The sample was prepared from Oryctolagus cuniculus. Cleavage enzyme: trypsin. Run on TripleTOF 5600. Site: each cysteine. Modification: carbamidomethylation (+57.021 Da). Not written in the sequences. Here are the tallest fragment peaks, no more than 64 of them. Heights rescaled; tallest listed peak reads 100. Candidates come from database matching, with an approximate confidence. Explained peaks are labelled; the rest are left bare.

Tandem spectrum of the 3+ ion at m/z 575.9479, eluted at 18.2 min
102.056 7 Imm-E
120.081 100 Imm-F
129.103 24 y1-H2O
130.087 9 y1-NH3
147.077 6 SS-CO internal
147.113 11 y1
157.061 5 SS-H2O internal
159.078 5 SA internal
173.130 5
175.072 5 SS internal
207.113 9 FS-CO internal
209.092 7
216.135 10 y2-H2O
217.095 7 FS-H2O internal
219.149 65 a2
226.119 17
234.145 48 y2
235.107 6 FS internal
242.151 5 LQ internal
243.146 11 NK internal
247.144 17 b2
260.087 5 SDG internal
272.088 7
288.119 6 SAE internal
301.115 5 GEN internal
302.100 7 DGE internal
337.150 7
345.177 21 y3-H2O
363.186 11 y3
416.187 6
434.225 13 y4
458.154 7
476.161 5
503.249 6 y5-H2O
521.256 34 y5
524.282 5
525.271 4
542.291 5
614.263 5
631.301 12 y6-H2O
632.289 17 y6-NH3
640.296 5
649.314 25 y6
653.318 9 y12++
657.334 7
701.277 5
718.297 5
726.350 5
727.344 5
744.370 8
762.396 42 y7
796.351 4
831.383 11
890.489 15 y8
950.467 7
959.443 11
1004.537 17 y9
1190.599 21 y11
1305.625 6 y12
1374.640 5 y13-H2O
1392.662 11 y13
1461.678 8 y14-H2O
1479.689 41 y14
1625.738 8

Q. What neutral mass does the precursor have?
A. 1724.822 Da; that is (m/z − 1.00728) times 3.

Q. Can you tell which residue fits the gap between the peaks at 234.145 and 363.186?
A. The interval measures 129.041 and matches glutamate (E), residue mass 129.043.

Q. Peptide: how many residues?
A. Peptide length = 16 residues.

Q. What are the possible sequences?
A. VFSSDGENKLQSAESK
Posterior probability: 0.99

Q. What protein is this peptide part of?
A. UPAR/Ly6 domain-containing protein (LOC103348989, A0A5F9D6H5), residues 53 to 68.

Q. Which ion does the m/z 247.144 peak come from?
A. m/z 247.144 represents b2, namely the first 2 residues (VF), charge 1+.

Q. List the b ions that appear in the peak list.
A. b2.